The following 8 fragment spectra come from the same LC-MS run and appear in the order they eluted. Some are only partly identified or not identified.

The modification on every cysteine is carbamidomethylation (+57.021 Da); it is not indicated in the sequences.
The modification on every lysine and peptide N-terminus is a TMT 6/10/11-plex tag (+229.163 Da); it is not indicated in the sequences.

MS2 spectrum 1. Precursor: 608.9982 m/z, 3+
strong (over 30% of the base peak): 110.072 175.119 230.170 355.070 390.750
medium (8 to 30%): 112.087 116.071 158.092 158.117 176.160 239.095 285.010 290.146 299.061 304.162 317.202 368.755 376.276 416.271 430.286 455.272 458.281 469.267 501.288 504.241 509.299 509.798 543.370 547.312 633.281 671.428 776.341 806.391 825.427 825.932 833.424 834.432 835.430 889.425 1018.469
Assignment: SVMSGDQLKEDR with an M+2 precursor (0.99)
Mods: only the fixed ones
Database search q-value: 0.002
Stretches of unproven order: S4-D6, Q7-E10
Identified fragments: 230.170 = whole tag | 175.119 = y1 | 290.146 = y2 | 416.271 = b2 | 317.202 = b1 | 806.391 = b6 | 158.092 = y1-NH3 | 509.798 = y6++ isotope | 547.312 = b3 | 112.087 = Imm-R-NH3 | 509.299 = y6++

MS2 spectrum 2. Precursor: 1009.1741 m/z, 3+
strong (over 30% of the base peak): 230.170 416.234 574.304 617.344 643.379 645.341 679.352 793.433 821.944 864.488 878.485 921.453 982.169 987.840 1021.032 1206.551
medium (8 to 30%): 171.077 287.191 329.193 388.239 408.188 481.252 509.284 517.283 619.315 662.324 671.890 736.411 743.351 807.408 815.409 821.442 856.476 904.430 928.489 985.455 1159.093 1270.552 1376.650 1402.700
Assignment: GETGAP[Oxidation]GLKGENGLP[Oxidation]GDNGAP[Oxidation]GPM[Oxidation]GPR (0.60); GETGAP[Oxidation]GLKGENGLP[Oxidation]GDNGAP[Oxidation]GP[Oxidation]MGPR (0.10)
Identified fragments (top candidate): 987.840 = parent-CH4SO+++ | 230.170 = whole tag | 921.453 = y10-CH4SO | 1206.551 = y13-CH4SO | 645.341 = b5 | 821.944 = b13++ | 679.352 = y7-CH4SO | 416.234 = b2 | 574.304 = b4 | 878.485 = b14++ | 617.344 = a5 | 1021.032 = b17++ | 643.379 = b9++ | 793.433 = b12++ | 388.239 = a2 | 736.411 = b11++ | 517.283 = b3 | 287.191 = b1 | 329.193 = y3 | 807.408 = y9-CH4SO | 928.489 = b8 | 985.455 = y10 | 671.890 = b10++ | 171.077 = internal P[Oxidation]G | 815.409 = b7 | 1270.552 = y13 | 509.284 = y5-CH4SO | 743.351 = y7 | 1376.650 = y15-CH4SO

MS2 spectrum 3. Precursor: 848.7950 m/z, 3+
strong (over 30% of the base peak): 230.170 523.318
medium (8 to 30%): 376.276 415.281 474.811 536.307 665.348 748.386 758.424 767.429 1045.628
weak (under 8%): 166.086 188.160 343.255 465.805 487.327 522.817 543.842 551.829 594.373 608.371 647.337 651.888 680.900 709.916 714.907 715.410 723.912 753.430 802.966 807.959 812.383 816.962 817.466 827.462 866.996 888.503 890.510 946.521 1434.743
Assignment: LKETN[Deamidated]GLSGSSVVM[Oxidation]ECK with an M+1 precursor (0.90)
Mods: deamidation on N5 and oxidation on M14
Stretches of unproven order: K2-E3, G9-S10
Identified fragments: 523.318 = b5++ | 230.170 = whole tag | 748.386 = y4-CH4SO | 536.307 = y2 | 376.276 = y1 | 758.424 = b11-H2O++ | 665.348 = y3 | 767.429 = b11++ | 415.281 = b3++ | 1045.628 = b5 | 551.829 = b6++ | 807.959 = b12-H2O++ | 465.805 = b4++ | 817.466 = b12++ isotope | 723.912 = b10++ | 1434.743 = y12-CH4SO | 608.371 = b7++ | 715.410 = b10-H2O++ isotope | 343.255 = b1 | 946.521 = y6-CH4SO | 647.337 = y3-H2O | 651.888 = b8++ | 812.383 = y4 | 714.907 = b10-H2O++ | 816.962 = b12++

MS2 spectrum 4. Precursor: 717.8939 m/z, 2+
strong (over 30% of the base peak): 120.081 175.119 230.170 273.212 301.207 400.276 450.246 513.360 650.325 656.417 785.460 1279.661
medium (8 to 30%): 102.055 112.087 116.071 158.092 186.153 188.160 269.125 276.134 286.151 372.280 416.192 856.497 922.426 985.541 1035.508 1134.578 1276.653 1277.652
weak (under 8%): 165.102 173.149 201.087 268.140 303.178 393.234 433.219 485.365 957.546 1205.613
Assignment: AVLE[Methyl]EAEFQR (0.90)
Mods: methylation on E4
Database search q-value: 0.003
Stretches of unproven order: none
Identified fragments: 230.170 = whole tag | 301.207 = b1 | 400.276 = b2 | 513.360 = b3 | 175.119 = y1 | 120.081 = Imm-F | 785.460 = b5 | 273.212 = a1 | 450.246 = y3 | 656.417 = b4 | 650.325 = y5 | 985.541 = b7 | 856.497 = b6 | 1035.508 = y8 | 372.280 = a2 | 1134.578 = y9 | 286.151 = y2-NH3 | 276.134 = internal FQ | 922.426 = y7 | 158.092 = y1-NH3 | 112.087 = Imm-R-NH3 | 102.055 = Imm-E | 433.219 = y3-NH3 | 485.365 = a3 | 201.087 = internal EA | 957.546 = a7 | 303.178 = y2

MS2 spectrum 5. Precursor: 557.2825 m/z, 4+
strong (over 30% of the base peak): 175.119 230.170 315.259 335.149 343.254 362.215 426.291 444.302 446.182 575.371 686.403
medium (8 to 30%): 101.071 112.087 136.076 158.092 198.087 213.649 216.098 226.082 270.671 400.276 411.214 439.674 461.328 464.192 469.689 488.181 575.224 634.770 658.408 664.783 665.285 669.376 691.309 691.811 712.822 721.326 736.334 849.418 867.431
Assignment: ITNQVIYLNPPIEECR with a calcium ion in place of two protons (+37.947 Da) (unlocalised) (0.90)
Identified fragments: 343.254 = b1 | 230.170 = whole tag | 444.302 = b2 | 446.182 = y3-H2O | 686.403 = b4 | 315.259 = a1 | 335.149 = y2 | 426.291 = b2-H2O | 175.119 = y1 | 721.326 = y11++ | 101.071 = Imm-Q | 669.376 = b4-NH3 | 665.285 = y10++ isotope | 664.783 = y10++ | 658.408 = a4 | 136.076 = Imm-Y | 158.092 = y1-NH3 | 464.192 = y3 | 469.689 = y7++ | 112.087 = Imm-R-NH3 | 216.098 = internal TN | 198.087 = internal TN-H2O

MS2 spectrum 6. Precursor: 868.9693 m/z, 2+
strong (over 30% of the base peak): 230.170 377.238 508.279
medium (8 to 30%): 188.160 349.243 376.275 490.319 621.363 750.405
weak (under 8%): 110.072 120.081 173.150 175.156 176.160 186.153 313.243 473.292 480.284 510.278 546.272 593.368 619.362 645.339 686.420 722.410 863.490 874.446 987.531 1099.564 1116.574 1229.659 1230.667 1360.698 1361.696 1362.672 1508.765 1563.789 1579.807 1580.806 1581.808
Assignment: FMIELD[Dehydrated]GTENK (0.80); FMIELDGT[Dehydrated]ENK (0.10)
Identified fragments (top candidate): 230.170 = whole tag | 377.238 = b1 | 508.279 = b2 | 349.243 = a1 | 490.319 = y2 | 376.275 = y1 | 621.363 = b3 | 750.405 = b4 | 480.284 = a2 | 987.531 = y7 | 874.446 = y6 | 1116.574 = y8 | 1361.696 = y10 isotope | 593.368 = a3 | 473.292 = y2-NH3 | 619.362 = y3 | 1360.698 = y10 | 722.410 = a4 | 120.081 = Imm-F | 1230.667 = y9 isotope | 1229.659 = y9 | 863.490 = b5

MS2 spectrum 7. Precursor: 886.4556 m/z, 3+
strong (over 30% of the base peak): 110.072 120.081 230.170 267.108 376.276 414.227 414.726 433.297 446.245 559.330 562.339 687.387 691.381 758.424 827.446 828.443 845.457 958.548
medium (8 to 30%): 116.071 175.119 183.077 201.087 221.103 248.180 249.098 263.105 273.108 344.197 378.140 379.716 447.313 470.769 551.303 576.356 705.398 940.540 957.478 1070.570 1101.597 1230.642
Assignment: ADIQMALEEAEAALEHEEAK with an M+1 precursor (0.85)
Mods: only the fixed ones
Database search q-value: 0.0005
Stretches of unproven order: A1-H16
Identified fragments: 230.170 = whole tag | 110.072 = Imm-H | 687.387 = y4-H2O | 376.276 = y1 | 559.330 = y3-NH3 | 576.356 = y3 | 447.313 = y2 | 705.398 = y4 | 344.197 = y4-H2O++

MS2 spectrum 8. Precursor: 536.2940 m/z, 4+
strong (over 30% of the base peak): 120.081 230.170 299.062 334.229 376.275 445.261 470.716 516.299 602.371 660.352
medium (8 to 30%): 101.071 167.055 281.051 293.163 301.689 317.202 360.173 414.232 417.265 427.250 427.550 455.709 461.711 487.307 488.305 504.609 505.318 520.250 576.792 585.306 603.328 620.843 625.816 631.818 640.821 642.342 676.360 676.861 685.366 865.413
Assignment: SQASGIEVIQLFPEK with a calcium ion in place of two protons (+37.947 Da); the site is not settled (0.90)
Identified fragments: 376.275 = y1 | 230.170 = whole tag | 445.261 = b2 | 602.371 = y3 | 120.081 = Imm-F | 516.299 = b3 | 660.352 = b5 | 505.318 = y2 | 317.202 = b1 | 676.861 = y9-H2O++ isotope | 301.689 = y3++ | 676.360 = y9-H2O++ | 603.328 = b4 | 488.305 = a3 | 685.366 = y9++ | 417.265 = a2 | 642.342 = b5-H2O | 427.250 = b2-H2O | 487.307 = y2-H2O | 101.071 = Imm-Q

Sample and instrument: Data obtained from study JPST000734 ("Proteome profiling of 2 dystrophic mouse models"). Species: Mus musculus. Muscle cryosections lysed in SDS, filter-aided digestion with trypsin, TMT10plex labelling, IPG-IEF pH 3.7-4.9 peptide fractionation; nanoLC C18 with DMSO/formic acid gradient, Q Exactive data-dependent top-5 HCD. Conditions of this sample: strain: C57BL/6 background; material: tibialis anterior muscle; health: mixed: healthy and Duchenne muscular dystrophy models; multiplexed genotypes: wild type, mdx, mdx52 (3 mice each); fraction: IEF fraction 53. Peptides were produced with trypsin as the protease. Spectra from Q Exactive, fragmentation method HCD.